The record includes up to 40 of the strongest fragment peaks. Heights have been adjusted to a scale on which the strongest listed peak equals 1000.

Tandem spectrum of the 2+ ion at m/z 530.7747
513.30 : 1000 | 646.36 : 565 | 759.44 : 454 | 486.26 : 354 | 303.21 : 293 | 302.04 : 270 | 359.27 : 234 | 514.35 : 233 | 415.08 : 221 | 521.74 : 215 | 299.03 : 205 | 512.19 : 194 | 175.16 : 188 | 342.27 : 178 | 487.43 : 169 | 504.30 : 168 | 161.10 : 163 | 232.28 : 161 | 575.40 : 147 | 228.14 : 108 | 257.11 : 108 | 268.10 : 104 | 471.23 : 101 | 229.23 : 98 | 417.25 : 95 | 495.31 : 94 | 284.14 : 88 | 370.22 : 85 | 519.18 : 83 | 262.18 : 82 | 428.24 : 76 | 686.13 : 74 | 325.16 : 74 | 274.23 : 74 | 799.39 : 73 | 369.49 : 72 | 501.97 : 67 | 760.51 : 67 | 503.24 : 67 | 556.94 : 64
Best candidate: DWIAAELSR
Reliability: near certain
Modified residues: none; Formula: C47H73N13O15; Cleavages seen: 6 of 8; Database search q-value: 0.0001; Observed mass: 1059.535 Da; Order not fixed by the main ion series: D1-W2, E6-L7
Peak labels: y1 (175.16), y2 (262.18), a2 (274.23), b2-H2O (284.14), b2 (302.04), b3 (415.08), b4 (486.26), y4 (504.30), prec-H2O++ (521.74), y5 (575.40), y6 (646.36), y7 (759.44), y7 iso1 (760.51), b7 (799.39)

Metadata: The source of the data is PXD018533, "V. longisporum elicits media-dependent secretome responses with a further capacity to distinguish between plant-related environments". The sample was obtained from Verticillium longisporum. The sample: strain: Vl43; material: culture supernatant (exoproteome); medium: simulated xylem medium; time: 4 days in test medium after 4 days pre-culture. The digesting enzyme was trypsin. Spectra were acquired by CID fragmentation; the instrument was LTQ Orbitrap Velos. Fragment masses are of low resolution, good to about 0.5 m/z.